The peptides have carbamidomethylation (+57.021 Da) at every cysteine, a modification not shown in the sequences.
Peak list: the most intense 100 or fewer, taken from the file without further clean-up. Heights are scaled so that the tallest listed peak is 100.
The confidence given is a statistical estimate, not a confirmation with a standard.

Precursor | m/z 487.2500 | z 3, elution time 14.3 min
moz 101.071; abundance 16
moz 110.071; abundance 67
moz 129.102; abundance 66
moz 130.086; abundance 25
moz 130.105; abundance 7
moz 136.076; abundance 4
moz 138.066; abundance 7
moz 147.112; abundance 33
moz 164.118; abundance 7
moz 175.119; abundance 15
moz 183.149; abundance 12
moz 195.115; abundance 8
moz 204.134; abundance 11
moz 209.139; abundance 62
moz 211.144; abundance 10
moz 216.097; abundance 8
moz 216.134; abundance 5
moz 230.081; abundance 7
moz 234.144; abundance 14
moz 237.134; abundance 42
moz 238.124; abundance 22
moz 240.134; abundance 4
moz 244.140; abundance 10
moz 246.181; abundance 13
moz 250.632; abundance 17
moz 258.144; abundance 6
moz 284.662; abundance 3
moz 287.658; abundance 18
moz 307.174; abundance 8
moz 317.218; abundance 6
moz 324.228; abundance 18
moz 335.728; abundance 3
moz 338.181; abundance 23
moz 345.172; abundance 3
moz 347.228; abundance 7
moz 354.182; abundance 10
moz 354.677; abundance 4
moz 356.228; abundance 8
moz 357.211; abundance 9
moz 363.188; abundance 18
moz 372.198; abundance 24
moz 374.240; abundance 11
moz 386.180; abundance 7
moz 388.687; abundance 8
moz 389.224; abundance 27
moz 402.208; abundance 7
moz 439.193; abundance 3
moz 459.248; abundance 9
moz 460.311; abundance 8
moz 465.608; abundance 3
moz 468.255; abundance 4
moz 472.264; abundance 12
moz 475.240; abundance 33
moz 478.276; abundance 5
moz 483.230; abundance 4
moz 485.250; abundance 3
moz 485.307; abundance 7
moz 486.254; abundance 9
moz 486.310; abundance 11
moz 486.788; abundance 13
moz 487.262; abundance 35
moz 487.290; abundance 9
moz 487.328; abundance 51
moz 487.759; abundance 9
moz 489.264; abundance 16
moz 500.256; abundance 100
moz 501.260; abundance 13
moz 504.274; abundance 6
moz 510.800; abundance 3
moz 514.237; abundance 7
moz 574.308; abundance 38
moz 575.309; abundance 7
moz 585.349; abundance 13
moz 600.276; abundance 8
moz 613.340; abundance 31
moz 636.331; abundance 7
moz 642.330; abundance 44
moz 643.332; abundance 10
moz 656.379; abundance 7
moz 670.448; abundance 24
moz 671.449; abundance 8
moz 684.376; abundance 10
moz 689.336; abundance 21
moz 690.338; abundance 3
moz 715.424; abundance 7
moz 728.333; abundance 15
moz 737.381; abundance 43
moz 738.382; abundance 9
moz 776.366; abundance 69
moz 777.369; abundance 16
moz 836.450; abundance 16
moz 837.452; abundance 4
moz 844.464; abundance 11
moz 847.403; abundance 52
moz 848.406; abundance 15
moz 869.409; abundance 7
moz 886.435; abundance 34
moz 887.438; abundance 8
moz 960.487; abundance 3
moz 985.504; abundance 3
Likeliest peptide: RSQQLASDVHYR
Est. probability: 0.99
Modified residues: none; Formula: C61H98N22O20; Monoisotopic mass: 1458.7328 Da; Matched intensity: 52%; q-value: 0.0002; Protein match: Nebulin-related-anchoring protein (NRAP, Q86VF7); Location: 1614-1625; Organism: Homo sapiens; Residues whose order the peaks leave open: R1-S2
Peak annotations: imm. Q at 101.071 | imm. H at 110.071 | imm. Y at 136.076 | y1 at 175.119 | internal VH-CO at 209.139 | internal SQ at 216.097 | internal VH at 237.134 | y3^2 at 238.124 | b2 at 244.140 | b4^2 at 250.632 | y4^2 at 287.658 | b5^2 at 307.174 | y2 at 338.181 | y5^2 at 345.172 | b3 at 372.198 | y6^2 at 388.687 | internal SDVH at 439.193 | a4 at 472.264 | y3 at 475.240 | b4-NH3 at 483.230 | b4 at 500.256 | b4+i at 501.260 | y4 at 574.308 | y4+i at 575.309 | a5 at 585.349 | b5 at 613.340 | a6 at 656.379 | b6 at 684.376 | y5 at 689.336 | y5+i at 690.338 | y6 at 776.366 | y6+i at 777.369 | y7 at 847.403 | y7+i at 848.406 | b8-NH3 at 869.409 | b8 at 886.435 | b8+i at 887.438 | y8 at 960.487 | b9 at 985.504

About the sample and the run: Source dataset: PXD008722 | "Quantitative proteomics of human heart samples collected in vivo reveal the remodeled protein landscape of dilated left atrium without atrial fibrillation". Sample species: Homo sapiens. The sample: material: right atrium biopsy; clinical group: mitral valve regurgitation; fraction: 11. Enzyme: trypsin. Acquisition details: instrument Q Exactive, fragmentation HCD.